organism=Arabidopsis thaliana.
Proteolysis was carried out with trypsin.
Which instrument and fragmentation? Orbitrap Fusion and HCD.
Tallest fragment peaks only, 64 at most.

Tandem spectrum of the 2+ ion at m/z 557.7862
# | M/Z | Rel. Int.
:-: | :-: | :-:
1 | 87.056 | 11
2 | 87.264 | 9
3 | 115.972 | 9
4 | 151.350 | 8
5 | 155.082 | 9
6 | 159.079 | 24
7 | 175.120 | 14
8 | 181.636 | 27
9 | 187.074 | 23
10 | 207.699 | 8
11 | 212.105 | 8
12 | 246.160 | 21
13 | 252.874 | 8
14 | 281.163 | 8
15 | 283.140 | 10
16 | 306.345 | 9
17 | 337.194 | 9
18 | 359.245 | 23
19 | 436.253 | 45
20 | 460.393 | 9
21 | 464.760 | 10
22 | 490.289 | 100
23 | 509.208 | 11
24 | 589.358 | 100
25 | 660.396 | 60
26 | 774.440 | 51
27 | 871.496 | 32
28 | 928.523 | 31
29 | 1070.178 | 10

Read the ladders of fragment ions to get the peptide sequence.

The precursor, m/z 557.7862 with charge state 2+, has neutral mass 1113.558 Da.

The y-ion series, read from the C-terminus, with a start of 19.018 (water plus a proton):
y1 175.120: +156.102 = R
y2 246.160: +71.040 = A
y3 359.245: +113.085 = L/I
y4 490.289: +131.044 = M
y5 589.358: +99.069 = V
y6 660.396: +71.038 = A
y7 774.440: +114.044 = N
y8 871.496: +97.056 = P
y9 928.523: +57.027 = G
Difference between MH+ and the last y ion: 186.04 = an unassigned stretch

Result: <186.04>GPNAVMLAR, incomplete where a mass is shown. Each L may be isoleucine.

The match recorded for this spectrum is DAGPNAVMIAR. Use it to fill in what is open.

DA weighs 186.064, for the gap of 186.04.
Total: 1113.560 Da calculated, 1113.558 Da from the precursor.

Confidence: confident, 99%
What each peak is:
87.056 imm N
155.082 GP internal
159.079 a2
175.120 y1
187.074 b2
212.105 PN internal
246.160 y2
359.245 y3
436.253 y8^2
464.760 y9^2
490.289 y4
509.208 b6-NH3
589.358 y5
660.396 y6
774.440 y7
871.496 y8
928.523 y9